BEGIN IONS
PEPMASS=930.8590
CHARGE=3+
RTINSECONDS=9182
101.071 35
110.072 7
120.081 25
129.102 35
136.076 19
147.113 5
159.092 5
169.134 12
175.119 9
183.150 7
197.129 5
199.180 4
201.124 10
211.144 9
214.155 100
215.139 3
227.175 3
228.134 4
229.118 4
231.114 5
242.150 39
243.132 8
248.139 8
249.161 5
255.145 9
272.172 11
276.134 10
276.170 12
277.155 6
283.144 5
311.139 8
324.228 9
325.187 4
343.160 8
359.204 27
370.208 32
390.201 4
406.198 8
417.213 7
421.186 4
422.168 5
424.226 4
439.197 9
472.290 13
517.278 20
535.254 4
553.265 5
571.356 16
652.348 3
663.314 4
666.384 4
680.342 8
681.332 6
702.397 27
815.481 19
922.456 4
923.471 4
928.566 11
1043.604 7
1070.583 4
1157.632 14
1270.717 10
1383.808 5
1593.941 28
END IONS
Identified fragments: a2 214.155, b2 242.150, a1 101.071, b3 370.208, y14 1593.941, y6 702.397, y3 359.204, immonium F 120.081, b4 517.278, immonium Y 136.076, y7 815.481, y5 571.356, y10 1157.632, y4 472.290, int. FK 276.170, y2 272.172, y8 928.566, int. QF 276.134, int. LS 201.124, y11 1270.717, int. PL 211.144, y1 175.119, y2-NH3 255.145, int. QFY 439.197, int. PLL 324.228, int. FY 311.139, int. QF-CO 248.139, b5 680.342, int. LE 243.132, int. LND 343.160, int. YLE 406.198, int. PL-CO 183.150, int. YL 277.155, int. YL-CO 249.161, y12 1383.808, int. FYLE 553.265, int. FY-CO 283.144, int. DL 229.118, b5-NH3 663.314, int. LL-CO 199.180, int. PLLLND 666.384, y4-NH3^2 228.134, int. LEF 390.201, int. FYL 424.226, a5 652.348, int. LE-CO 215.139, int. LL 227.175
Best match: [Carbamidomethyl]-AIQFYLEFKPLLLNDLLMVLSPR - 0.75; or other - 0.25
Precursor neutral mass: 2789.555 Da

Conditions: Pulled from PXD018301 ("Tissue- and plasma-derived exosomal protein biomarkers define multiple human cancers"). The study covers Homo sapiens and Mus musculus. Experimental condition: strain: Pan02 (pancreatic cancer cell line); material: exosomes from cell culture supernatant; extract: sequential ultracentrifugation, tryptic digest. The digestion used trypsin. The data were collected using HCD fragmentation.